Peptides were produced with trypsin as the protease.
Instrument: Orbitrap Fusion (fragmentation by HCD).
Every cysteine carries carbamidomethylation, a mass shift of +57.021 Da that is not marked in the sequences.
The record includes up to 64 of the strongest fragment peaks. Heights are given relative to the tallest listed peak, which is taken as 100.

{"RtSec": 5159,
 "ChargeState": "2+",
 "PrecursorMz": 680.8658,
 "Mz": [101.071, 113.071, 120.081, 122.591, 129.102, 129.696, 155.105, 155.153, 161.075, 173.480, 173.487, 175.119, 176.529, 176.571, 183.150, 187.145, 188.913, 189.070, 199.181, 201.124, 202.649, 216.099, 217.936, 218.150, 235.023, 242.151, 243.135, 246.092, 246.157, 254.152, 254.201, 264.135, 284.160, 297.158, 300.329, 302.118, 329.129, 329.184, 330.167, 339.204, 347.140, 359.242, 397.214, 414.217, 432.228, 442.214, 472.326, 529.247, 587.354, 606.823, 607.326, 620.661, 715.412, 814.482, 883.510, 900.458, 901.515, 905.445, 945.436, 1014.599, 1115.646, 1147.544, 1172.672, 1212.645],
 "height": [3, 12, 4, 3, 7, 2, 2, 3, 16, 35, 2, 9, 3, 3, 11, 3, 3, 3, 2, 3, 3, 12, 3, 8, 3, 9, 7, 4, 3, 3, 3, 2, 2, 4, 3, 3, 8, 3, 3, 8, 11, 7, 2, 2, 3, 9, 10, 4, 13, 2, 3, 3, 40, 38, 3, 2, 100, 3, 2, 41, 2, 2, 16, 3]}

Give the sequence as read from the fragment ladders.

Charge 2+ and m/z 680.8658 put the neutral mass of the precursor at 1359.717 Da.

From a start of water plus a proton (19.018), the y ions read from the C-terminal end:
y1 175.119: +156.101 = R
y2 246.157: +71.038 = A
y3 359.242: +113.085 = L/I
y4 472.326: +113.084 = L/I
y5 587.354: +115.028 = D
y6 715.412: +128.058 = Q
y7 814.482: +99.070 = V
y8 901.515: +87.033 = S
y9 1014.599: +113.084 = L/I
y10 1115.646: +101.047 = T
y11 1172.672: +57.026 = G
Remainder from the last y ion to MH+: 188.05 = a gap consistent with G + M

Beginning at a proton (1.007), read the b ions from the N-terminus:
b2 189.070: +188.063 = a gap consistent with G + M, or S + T
b3 246.092: +57.022 = G
b4 347.140: +101.048 = T

Together the steps give (188.063 Da)GTLSVQDLLAR, with each open stretch written as its mass. Each L may be isoleucine.

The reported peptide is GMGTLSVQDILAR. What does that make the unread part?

GM weighs 188.062, for the gap of 188.063.
Whole peptide: calculated 1359.718 Da, measured 1359.717.

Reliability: 99%
Annotated peaks:
- y1, 175.119
- y2, 246.157
- y3, 359.242
- y4, 472.326
- y5, 587.354
- y6, 715.412
- y7, 814.482
- y8, 901.515
- y9, 1014.599
- y10, 1115.646
- y11, 1172.672
- b2, 189.070
- b3, 246.092
- b4, 347.140
- y8-H2O, 883.510
- b4-H2O, 329.129
- b5-H2O, 442.214
- b6-H2O, 529.247
- a2, 161.075
- internal-LS, 201.124
- imm(Q), 101.071